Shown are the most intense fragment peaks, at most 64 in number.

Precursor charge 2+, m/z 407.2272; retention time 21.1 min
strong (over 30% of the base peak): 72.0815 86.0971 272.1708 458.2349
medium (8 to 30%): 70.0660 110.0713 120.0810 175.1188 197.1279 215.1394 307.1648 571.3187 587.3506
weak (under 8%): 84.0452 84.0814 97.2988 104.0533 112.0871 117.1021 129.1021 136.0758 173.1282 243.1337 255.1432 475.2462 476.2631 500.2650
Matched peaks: P immonium = 70.0660, E-H2O immonium = 84.0452, L/I immonium = 86.0971, R-NH3 immonium = 112.0871, y1 = 175.1188, a2 = 215.1394, b2 = 243.1337, y2-NH3 = 255.1432, y2 = 272.1708, y4 = 458.2349, y5 = 571.3187
Peptide matches:
1. ELLGEPR (near certain, 98%)
Error: +0.8 ppm | Organism: Caulobacter vibrioides | Stretches of unproven order: E1-L2, G4-E5

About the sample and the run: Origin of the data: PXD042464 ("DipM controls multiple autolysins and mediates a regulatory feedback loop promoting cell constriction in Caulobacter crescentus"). Taxon: Caulobacter vibrioides. Recorded for this sample: strain: NA1000 derivative; material: cells; extract: anti-FLAG co-immunoprecipitation after formaldehyde crosslinking. Digestion of the proteins employed trypsin. Spectra from Q Exactive Plus, fragmentation method HCD.